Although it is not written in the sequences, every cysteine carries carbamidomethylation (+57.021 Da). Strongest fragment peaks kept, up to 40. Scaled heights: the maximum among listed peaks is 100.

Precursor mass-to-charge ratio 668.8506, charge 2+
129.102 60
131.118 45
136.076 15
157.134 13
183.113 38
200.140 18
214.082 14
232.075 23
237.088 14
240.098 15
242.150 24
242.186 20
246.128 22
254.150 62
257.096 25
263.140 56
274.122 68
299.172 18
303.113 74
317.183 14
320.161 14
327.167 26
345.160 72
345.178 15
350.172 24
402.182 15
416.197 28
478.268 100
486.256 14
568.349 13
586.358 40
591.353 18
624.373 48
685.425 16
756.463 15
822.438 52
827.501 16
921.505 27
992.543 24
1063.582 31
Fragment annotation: [(237.088, "y1"), (242.150, "int AAV"), (246.128, "a2"), (274.122, "b2"), (299.172, "int AAVG"), (303.113, "int CAA"), (345.160, "b3"), (345.178, "int GSSI"), (350.172, "y2"), (402.182, "int CAAV"), (416.197, "b4"), (478.268, "y3"), (591.353, "y4"), (822.438, "y7"), (921.505, "y8"), (992.543, "y9"), (1063.582, "y10")]
Hits:
1. LCAAVGSSIKIW(diox) | 0.90
PTMs: dioxidation on W12
Monoisotopic mass: 1335.6857 Da
Error: +0.7 ppm
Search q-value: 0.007
Protein match: Small ribosomal subunit protein RACK1 (rack-1, Q21215)
Position in protein: 254-265
Residues whose order the peaks leave open: L1-C2, G6-S8

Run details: Sample source (organism): Caenorhabditis elegans. Conditions of this sample: strain: syp-4::ha(ie29); gfp::cosa-1(meIs8); genotype: HA-tagged SYP-4, GFP-tagged COSA-1; material: meiotic nuclei from germline; time: young adult (48 hours after L1); medium: peptone-enriched nematode growth medium with E. coli OP50; treatment: bait: anti-HA antibody (SYP-4::HA); extract: anti-HA immunoprecipitation, in-gel digestion. Peptides were generated by digestion with chymotrypsin.